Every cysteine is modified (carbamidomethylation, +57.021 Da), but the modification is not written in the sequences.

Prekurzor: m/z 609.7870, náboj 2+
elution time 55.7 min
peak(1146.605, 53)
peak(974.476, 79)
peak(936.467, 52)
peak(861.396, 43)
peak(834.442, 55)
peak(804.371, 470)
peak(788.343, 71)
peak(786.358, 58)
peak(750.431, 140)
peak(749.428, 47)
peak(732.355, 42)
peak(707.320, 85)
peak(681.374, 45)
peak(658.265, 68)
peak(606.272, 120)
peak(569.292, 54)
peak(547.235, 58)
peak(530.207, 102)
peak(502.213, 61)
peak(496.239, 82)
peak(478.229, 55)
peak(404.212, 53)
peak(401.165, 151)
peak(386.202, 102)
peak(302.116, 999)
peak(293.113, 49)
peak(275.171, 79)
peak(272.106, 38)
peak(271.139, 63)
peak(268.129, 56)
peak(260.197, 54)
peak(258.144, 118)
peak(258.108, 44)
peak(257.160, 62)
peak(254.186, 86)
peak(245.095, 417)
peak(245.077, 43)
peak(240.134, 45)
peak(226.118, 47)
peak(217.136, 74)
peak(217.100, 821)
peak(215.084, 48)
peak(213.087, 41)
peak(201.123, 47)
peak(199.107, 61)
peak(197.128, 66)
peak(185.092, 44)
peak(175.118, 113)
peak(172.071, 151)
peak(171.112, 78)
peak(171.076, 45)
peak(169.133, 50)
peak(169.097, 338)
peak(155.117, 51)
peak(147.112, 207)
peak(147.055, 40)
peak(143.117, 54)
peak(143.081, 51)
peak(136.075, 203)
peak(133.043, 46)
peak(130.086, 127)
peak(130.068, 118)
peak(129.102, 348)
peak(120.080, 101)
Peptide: [Delta:H(2)C(2)]-SMGLPTSDEQK [very likely]
Modified residues: an acetaldehyde adduct on the N-terminus; Monoisotopic mass: 1217.5598 Da; Precursor mass error: -0.3 ppm; Matched intensity: 63%; Backbone bonds with an ion: 8 of 10; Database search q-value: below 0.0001; Taxon: Homo sapiens; Observed mass: 1217.559 Da; Order taken from the database: S1-M2, S7-D8
Peaks accounted for: 302.116 b3 | 217.100 a2 | 804.371 y7 | 245.095 b2 | 129.102 y1-H2O | 147.112 y1 | 401.165 int PTSD | 130.086 y1-NH3 | 606.272 y5 | 258.144 y2-NH3 | 386.202 y3-H2O | 530.207 int PTSDE | 707.320 y6 | 275.171 y2 | 974.476 y9 | 171.112 int GL | 658.265 int PTSDEQ | 257.160 y2-H2O | 502.213 y4-NH3 | 199.107 int PT | 786.358 y7-H2O | 143.117 int GL-CO | 404.212 y3 | 258.108 int EQ | 245.077 int DE

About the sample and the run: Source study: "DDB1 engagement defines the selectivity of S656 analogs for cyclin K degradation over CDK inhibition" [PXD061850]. Sample: Homo sapiens. Sample conditions: strain: OCI-AML5; material: cells. Protease for the digest: trypsin. Tandem mass spectra were obtained on Q Exactive HF by means of HCD fragmentation.